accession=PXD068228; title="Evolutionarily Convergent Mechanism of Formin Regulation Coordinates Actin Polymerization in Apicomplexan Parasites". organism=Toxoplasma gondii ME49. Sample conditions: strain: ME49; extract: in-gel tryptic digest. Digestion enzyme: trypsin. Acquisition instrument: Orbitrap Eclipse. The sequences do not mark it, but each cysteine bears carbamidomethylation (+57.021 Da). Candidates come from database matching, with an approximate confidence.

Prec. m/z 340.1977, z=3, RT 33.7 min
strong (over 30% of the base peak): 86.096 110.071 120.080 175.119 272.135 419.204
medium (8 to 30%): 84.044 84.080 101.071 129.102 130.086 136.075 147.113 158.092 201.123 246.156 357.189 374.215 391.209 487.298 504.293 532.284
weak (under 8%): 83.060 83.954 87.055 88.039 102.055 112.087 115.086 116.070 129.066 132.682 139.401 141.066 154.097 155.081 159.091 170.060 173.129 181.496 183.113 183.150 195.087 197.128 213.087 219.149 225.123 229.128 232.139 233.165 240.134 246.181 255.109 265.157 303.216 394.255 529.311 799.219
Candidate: RDFLLQAR
How sure: confident, 99%
Modified residues: none | Theoretical neutral mass: 1017.5720 Da | Error: -0.7 ppm | Explained intensity: 64% | Cleavages seen: 6 of 7 | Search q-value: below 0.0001 | From protein: Cwf21 protein (TGME49_282140, S8F6P8) | Neutral mass: 1017.571 Da
Assignments: 84.044 -> Imm-Q-NH3, 86.096 -> Imm-L/I, 88.039 -> Imm-D, 101.071 -> Imm-Q, 112.087 -> Imm-R-NH3, 120.080 -> Imm-F, 158.092 -> y1-NH3, 175.119 -> y1, 229.128 -> y2-NH3, 246.156 -> y2, 255.109 -> b2-NH3, 272.135 -> b2, 357.189 -> y3-NH3, 374.215 -> y3, 391.209 -> a3, 419.204 -> b3, 487.298 -> y4, 504.293 -> a4, 532.284 -> b4